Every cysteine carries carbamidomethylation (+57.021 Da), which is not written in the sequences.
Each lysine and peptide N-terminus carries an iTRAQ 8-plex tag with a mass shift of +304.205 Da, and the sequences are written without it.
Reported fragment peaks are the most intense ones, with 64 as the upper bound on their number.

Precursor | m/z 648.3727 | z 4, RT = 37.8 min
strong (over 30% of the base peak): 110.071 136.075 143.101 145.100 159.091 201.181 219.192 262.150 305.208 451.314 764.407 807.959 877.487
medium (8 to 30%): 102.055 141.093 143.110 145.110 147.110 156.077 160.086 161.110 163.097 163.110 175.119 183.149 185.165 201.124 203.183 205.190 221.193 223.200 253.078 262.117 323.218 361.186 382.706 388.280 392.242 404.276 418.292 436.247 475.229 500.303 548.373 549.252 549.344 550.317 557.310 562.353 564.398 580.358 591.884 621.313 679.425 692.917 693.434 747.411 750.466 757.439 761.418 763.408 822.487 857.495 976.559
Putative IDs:
- SSAVDLVTESDKAVEK: 0.99
Mods: only the fixed ones
Chemical formula: C91[13C]21H192N27[15N]3O38
Precursor error: -0.5 ppm
Intensity explained: 26%
Bonds covered: 12 of 15
Species: Penaeus vannamei
Observed mass: 2589.462 Da
Residues the ladder does not order: S2-A3, V4-D5, S10-D11
Annotated peaks:
| m/z | ion |
|---|---|
| 451.314 | y1 |
| 580.358 | y2 |
| 679.425 | y3 |
| 750.466 | y4 |
| 591.884 | y5^2 |
| 692.917 | y7^2 |
| 757.439 | y8^2 |
| 807.959 | y9^2 |
| 857.495 | y10^2 |
| 392.242 | b1 |
| 550.317 | b3 |
| 764.407 | b5 |
| 877.487 | b6 |
| 976.559 | b7 |
| 562.353 | y2-18 |
| 102.055 | immonium E |

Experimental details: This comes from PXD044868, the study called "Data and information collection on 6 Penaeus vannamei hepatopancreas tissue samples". organism=Penaeus vannamei. Recorded for this sample: material: hepatopancreas; treatment: white spot syndrome virus infection; time: 12 h post infection. Protein cleavage by trypsin. These spectra were measured on Q Exactive HF.